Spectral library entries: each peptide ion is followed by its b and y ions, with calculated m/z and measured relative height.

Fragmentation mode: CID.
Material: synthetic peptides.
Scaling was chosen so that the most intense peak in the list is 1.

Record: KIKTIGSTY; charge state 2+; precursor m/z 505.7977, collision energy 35
m/z 182.081 | int 0.333 | assignment y1
m/z 242.186 | int 0.222 | assignment b2
m/z 283.129 | int 0.667 | assignment y2
m/z 370.161 | int 0.444 | assignment y3
m/z 415.261 | int 0.333 | assignment b8++
m/z 540.266 | int 0.111 | assignment y5
m/z 584.413 | int 0.444 | assignment b5
m/z 641.314 | int 0.444 | assignment y6
m/z 728.466 | int 0.667 | assignment b7
m/z 769.409 | int 1.000 | assignment y7
m/z 829.514 | int 0.333 | assignment b8
m/z 882.493 | int 1.000 | assignment y8

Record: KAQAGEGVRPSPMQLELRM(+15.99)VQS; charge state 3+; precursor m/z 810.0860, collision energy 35
m/z 449.249 | int 0.062 | assignment b9++
m/z 585.299 | int 0.062 | assignment b6
m/z 636.313 | int 0.062 | assignment y5
m/z 655.338 | int 0.062 | assignment b13++
m/z 719.367 | int 0.125 | assignment b14++
m/z 749.397 | int 0.188 | assignment y6
m/z 766.384 | int 0.125 | assignment y13++
m/z 775.909 | int 0.438 | assignment b15++
m/z 840.430 | int 0.250 | assignment b16++
m/z 844.435 | int 0.125 | assignment y14++
m/z 878.440 | int 0.062 | assignment y7
m/z 897.490 | int 0.062 | assignment b9
m/z 922.479 | int 0.375 | assignment y16++
m/z 987.001 | int 0.125 | assignment y17++
m/z 1015.512 | int 0.625 | assignment y18++
m/z 1051.030 | int 0.625 | assignment y19++
m/z 1098.075 | int 0.188 | assignment b20++
m/z 1115.059 | int 0.500 | assignment y20++
m/z 1119.583 | int 0.312 | assignment y9
m/z 1150.578 | int 1.000 | assignment y21++

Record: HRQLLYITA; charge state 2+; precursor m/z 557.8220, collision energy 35
m/z 191.103 | int 0.080 | assignment y2
m/z 294.167 | int 0.020 | assignment b2
m/z 304.187 | int 0.040 | assignment y3
m/z 324.701 | int 0.020 | assignment b5++
m/z 406.232 | int 0.340 | assignment b6++
m/z 462.774 | int 0.970 | assignment b7++
m/z 467.250 | int 0.060 | assignment y4
m/z 513.298 | int 1.000 | assignment b8++
m/z 535.310 | int 0.130 | assignment b4
m/z 580.334 | int 0.010 | assignment y5
m/z 648.394 | int 0.180 | assignment b5
m/z 811.457 | int 0.230 | assignment b6
m/z 924.541 | int 0.240 | assignment b7

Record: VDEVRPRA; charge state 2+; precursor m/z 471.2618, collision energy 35
m/z 215.103 | int 0.040 | assignment b2
m/z 300.161 | int 0.530 | assignment b5++
m/z 343.209 | int 0.130 | assignment y3
m/z 344.145 | int 0.060 | assignment b3
m/z 364.214 | int 1.000 | assignment y6++
m/z 421.728 | int 0.040 | assignment y7++
m/z 426.738 | int 0.100 | assignment b7++
m/z 443.214 | int 0.030 | assignment b4
m/z 599.315 | int 0.060 | assignment b5

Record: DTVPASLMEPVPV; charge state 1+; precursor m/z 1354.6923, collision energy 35
m/z 411.260 | int 0.010 | assignment y4
m/z 484.240 | int 0.010 | assignment b5
m/z 540.303 | int 0.040 | assignment y5
m/z 671.343 | int 0.060 | assignment y6
m/z 684.356 | int 0.030 | assignment b7
m/z 784.427 | int 0.030 | assignment y7
m/z 815.397 | int 0.060 | assignment b8
m/z 871.459 | int 0.040 | assignment y8
m/z 944.439 | int 0.510 | assignment b9
m/z 1039.549 | int 0.400 | assignment y10
m/z 1041.492 | int 0.060 | assignment b10
m/z 1138.618 | int 0.030 | assignment y11
m/z 1140.561 | int 1.000 | assignment b11
m/z 1237.613 | int 0.060 | assignment b12

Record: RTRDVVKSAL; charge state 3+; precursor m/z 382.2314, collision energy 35
m/z 132.102 | int 0.160 | assignment y1
m/z 203.139 | int 0.080 | assignment y2
m/z 265.146 | int 0.440 | assignment b4++
m/z 290.171 | int 0.020 | assignment y3
m/z 308.705 | int 0.320 | assignment y6++
m/z 314.680 | int 0.100 | assignment b5++
m/z 364.214 | int 0.360 | assignment b6++
m/z 414.257 | int 0.020 | assignment b3
m/z 418.266 | int 0.060 | assignment y4
m/z 428.262 | int 1.000 | assignment b7++
m/z 444.269 | int 0.020 | assignment y8++
m/z 471.778 | int 0.100 | assignment b8++
m/z 494.793 | int 0.060 | assignment y9++
m/z 507.296 | int 0.780 | assignment b9++
m/z 517.334 | int 0.420 | assignment y5
m/z 529.284 | int 0.060 | assignment b4
m/z 616.403 | int 0.100 | assignment y6

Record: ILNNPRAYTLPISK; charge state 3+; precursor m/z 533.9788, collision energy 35
m/z 227.175 | int 0.060 | assignment b2
m/z 444.282 | int 0.020 | assignment y4
m/z 455.261 | int 0.020 | assignment b4
m/z 522.285 | int 0.020 | assignment b9++
m/z 573.338 | int 0.060 | assignment y10++
m/z 630.359 | int 0.040 | assignment y11++
m/z 658.413 | int 0.020 | assignment y6
m/z 687.380 | int 1.000 | assignment y12++
m/z 743.922 | int 0.210 | assignment y13++

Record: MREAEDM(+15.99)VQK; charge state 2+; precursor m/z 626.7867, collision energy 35
m/z 275.171 | int 0.090 | assignment y2
m/z 288.149 | int 0.070 | assignment b2
m/z 374.240 | int 0.080 | assignment y3
m/z 417.191 | int 0.050 | assignment b3
m/z 418.695 | int 0.010 | assignment y7++
m/z 440.170 | int 0.080 | assignment b7++
m/z 488.229 | int 0.060 | assignment b4
m/z 489.705 | int 0.070 | assignment b8++
m/z 521.275 | int 0.490 | assignment y4
m/z 553.734 | int 0.100 | assignment b9++
m/z 561.266 | int 0.030 | assignment y9++
m/z 617.271 | int 1.000 | assignment b5
m/z 636.302 | int 0.120 | assignment y5
m/z 732.298 | int 0.960 | assignment b6
m/z 765.345 | int 0.010 | assignment y6
m/z 836.382 | int 0.050 | assignment y7
m/z 879.333 | int 0.280 | assignment b7
m/z 965.424 | int 0.110 | assignment y8
m/z 978.402 | int 0.360 | assignment b8
m/z 1106.460 | int 0.270 | assignment b9

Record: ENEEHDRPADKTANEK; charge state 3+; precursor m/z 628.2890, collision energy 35
m/z 244.093 | int 0.010 | assignment b2
m/z 345.693 | int 0.020 | assignment y6++
m/z 455.686 | int 0.010 | assignment b7++
m/z 461.235 | int 0.040 | assignment y4
m/z 487.251 | int 0.080 | assignment y9++
m/z 504.212 | int 0.010 | assignment b8++
m/z 539.731 | int 0.030 | assignment b9++
m/z 562.283 | int 0.030 | assignment y5
m/z 565.302 | int 0.210 | assignment y10++
m/z 597.245 | int 0.050 | assignment b10++
m/z 622.815 | int 1.000 | assignment y11++
m/z 690.378 | int 0.090 | assignment y6
m/z 691.345 | int 0.140 | assignment y12++
m/z 747.334 | int 0.040 | assignment b13++
m/z 754.264 | int 0.040 | assignment b6
m/z 755.866 | int 0.040 | assignment y13++
m/z 805.405 | int 0.030 | assignment y7
m/z 820.387 | int 0.070 | assignment y14++
m/z 868.877 | int 0.060 | assignment b15++
m/z 910.365 | int 0.020 | assignment b7
m/z 973.495 | int 0.040 | assignment y9
m/z 1193.482 | int 0.020 | assignment b10

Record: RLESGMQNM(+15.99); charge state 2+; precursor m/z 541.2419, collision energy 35
m/z 166.053 | int 0.151 | assignment y1
m/z 270.192 | int 0.094 | assignment b2
m/z 280.096 | int 0.528 | assignment y2
m/z 399.235 | int 0.547 | assignment b3
m/z 401.697 | int 0.038 | assignment b7++
m/z 408.155 | int 0.340 | assignment y3
m/z 458.719 | int 0.340 | assignment b8++
m/z 486.267 | int 0.208 | assignment b4
m/z 596.217 | int 0.094 | assignment y5
m/z 674.329 | int 0.755 | assignment b6
m/z 683.249 | int 0.396 | assignment y6
m/z 802.388 | int 1.000 | assignment b7
m/z 812.291 | int 0.057 | assignment y7
m/z 916.431 | int 0.490 | assignment b8